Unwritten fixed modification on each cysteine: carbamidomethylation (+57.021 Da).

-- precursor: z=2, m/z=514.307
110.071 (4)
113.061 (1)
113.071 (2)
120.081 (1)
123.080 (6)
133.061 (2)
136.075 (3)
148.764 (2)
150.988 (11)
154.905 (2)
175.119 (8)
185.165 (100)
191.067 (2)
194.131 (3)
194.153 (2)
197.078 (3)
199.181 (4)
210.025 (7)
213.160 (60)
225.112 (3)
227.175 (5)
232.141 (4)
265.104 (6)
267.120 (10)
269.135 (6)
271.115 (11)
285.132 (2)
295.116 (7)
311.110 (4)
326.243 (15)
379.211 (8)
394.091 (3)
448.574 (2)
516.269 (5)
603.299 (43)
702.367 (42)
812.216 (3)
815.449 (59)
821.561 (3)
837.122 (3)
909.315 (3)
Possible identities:
1. VILVSHFGR (confidence 0.99)
PTMs: none | Elemental formula: C48H78N14O11 | Monoisotopic mass: 1026.5974 Da | Matched intensity: 76% | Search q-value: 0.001 | Precursor neutral mass: 1026.599 Da | Order not shown by the fragments: V1-I2
Assigned peaks:
y1 175.119
y2 232.141
y3 379.211
y4 516.269
y5 603.299
y6 702.367
y7 815.449
b2 213.160
b3 326.243
a2 185.165
int. IL-CO 199.181
int. IL 227.175
Imm-H 110.071
Imm-F 120.081

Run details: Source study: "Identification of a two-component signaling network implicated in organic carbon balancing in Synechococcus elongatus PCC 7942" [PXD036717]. The analysed material came from Synechococcus elongatus PCC 7942 = FACHB-805. Proteins were subjected to digestion with trypsin. Spectra from Q Exactive. Where isotope peaks gave a fragment's charge, it was converted to its singly charged m/z.